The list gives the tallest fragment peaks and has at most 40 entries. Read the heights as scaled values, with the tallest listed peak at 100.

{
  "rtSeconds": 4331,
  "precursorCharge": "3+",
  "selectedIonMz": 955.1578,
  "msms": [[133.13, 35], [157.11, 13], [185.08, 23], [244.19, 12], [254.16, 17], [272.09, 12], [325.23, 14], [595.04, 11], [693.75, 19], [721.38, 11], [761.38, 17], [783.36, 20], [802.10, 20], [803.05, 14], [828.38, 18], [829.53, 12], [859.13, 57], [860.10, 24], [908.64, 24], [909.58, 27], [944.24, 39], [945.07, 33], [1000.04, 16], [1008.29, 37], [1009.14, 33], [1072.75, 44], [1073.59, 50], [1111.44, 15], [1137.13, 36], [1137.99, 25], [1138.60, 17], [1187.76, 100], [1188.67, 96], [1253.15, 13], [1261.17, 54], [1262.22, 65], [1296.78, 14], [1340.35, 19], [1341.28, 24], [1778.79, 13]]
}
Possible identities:
1) LASAFTEEQAVLYNQRVDEISPNIR, 0.99
Mods: none
Formula: C125H199N35O42
Calculated mass: 2862.4512 Da
Error: +0.1 ppm
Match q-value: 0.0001
Neutral mass: 2862.452 Da
Fragment ions: a2 or y1-18 (157.11) | b2 (185.08) | a3 (244.19) | b3-18 (254.16) | b3 (272.09) | b4-18 (325.23) | y7 (828.38) | y14^2 (859.13) | y15^2 (908.64) | y16^2 (944.24) | y17^2 (1008.29) | y18^2 (1072.75) | y19^2 (1137.13) | y20^2 (1187.76) | y21^2 (1261.17) | y22^2 (1296.78) | y23^2 (1340.35)

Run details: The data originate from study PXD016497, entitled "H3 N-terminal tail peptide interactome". Sample origin: Xenopus laevis. Experimental condition: material: egg extract; extract: biotinylated H3.3 N-terminal tail peptide pull-down, streptavidin beads. Protease used: trypsin. Acquisition: HCD on Orbitrap Fusion. Fragment masses are of low resolution, good to about 0.5 m/z.